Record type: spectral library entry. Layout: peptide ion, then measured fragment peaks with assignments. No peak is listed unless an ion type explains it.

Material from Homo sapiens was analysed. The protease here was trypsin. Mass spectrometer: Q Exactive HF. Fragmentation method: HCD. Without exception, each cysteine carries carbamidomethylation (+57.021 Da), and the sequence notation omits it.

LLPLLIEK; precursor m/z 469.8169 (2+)
129.103 : 17 y1-H2O
130.086 : 12 y1-NH3
147.113 : 9 y1
199.180 : 100 a2
227.176 : 24 b2
276.156 : 23 y2
324.229 : 38 b3
356.734 : 52 y6(2+)
389.240 : 21 y3
437.313 : 21 b4
502.323 : 30 y4
615.409 : 29 y5
712.459 : 66 y6
Probability correct: 99%

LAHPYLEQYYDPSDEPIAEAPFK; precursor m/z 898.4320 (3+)
129.102 : 4 y1-H2O
136.076 : 100 immonium Y
147.113 : 5 y1
157.097 : 6 int(PS-CO)
183.149 : 8 int(PI-CO)
185.092 : 10 int(PS)
211.144 : 4 int(PI)
213.087 : 3 int(DP)
217.134 : 4 int(PF-CO)
245.129 : 4 int(PF)
261.123 : 3 int(PY)
272.124 : 3 int(AEA)
279.098 : 5 int(YD)
282.108 : 8 int(DPS-H2O)
282.182 : 4 int(PIA)
294.181 : 5 y2
300.119 : 16 int(DPS)
322.187 : 18 b3
391.234 : 27 y3
411.223 : 5 int(EPIA)
412.719 : 5 b7(2+)
415.146 : 4 int(DPSD)
429.161 : 19 int(PSDE)
436.749 : 7 y8(2+)
442.162 : 8 int(YYD)
462.271 : 21 y4
476.748 : 7 b8(2+)
482.262 : 8 int(PIAEA)
503.251 : 4 int(PYLE)
582.304 : 7 b5
591.313 : 9 y5
631.310 : 6 int(PYLEQ)
650.825 : 20 y12(2+)
662.351 : 19 y6
667.394 : 4 a6
695.387 : 13 b6
775.436 : 7 y7
794.375 : 5 int(PYLEQY)
824.431 : 19 b7
872.488 : 50 y8
924.495 : 4 a8
952.488 : 40 b8
983.521 : 3 y9-H2O
1001.533 : 10 y9
1087.557 : 5 a9
1115.552 : 24 b9
1116.556 : 26 y10
1203.590 : 15 y11
1278.618 : 7 b10
1300.643 : 38 y12
1393.644 : 22 b11
1415.670 : 11 y13
Probability correct: 99%

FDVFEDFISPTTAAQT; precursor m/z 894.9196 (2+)
120.081 : 80 immonium F
230.114 : 100 y2-H2O
231.097 : 69 y2-NH3
235.108 : 23 a2
248.124 : 49 y2
263.103 : 90 b2
301.151 : 19 y3-H2O
302.135 : 15 y3-NH3
334.176 : 18 a3
362.171 : 88 b3
371.195 : 22 int(PTTA)
376.189 : 28 int(VFE)
392.144 : 66 int(FED)
442.231 : 24 int(PTTAA)
491.212 : 41 int(DVFE)
505.227 : 14 int(EDFI)
539.213 : 30 int(FEDF)
570.287 : 26 int(PTTAAQ)
638.284 : 26 b5
689.346 : 54 y7
725.313 : 13 a6
735.296 : 23 b6-H2O
753.307 : 41 b6
776.382 : 17 y8
900.384 : 22 b7
Probability correct: 99%

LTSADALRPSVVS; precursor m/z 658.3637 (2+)
187.144 : 65 a2
197.129 : 35 b2-H2O
205.118 : 17 y2
215.139 : 44 b2
284.160 : 23 b3-H2O
644.372 : 22 y6
757.456 : 19 y7
828.490 : 35 y8
943.522 : 51 y9
996.549 : 13 y10-H2O
1014.553 : 15 y10
1083.612 : 22 a11
1101.589 : 100 y11
1111.610 : 21 b11
1202.639 : 23 y12
Probability correct: 99%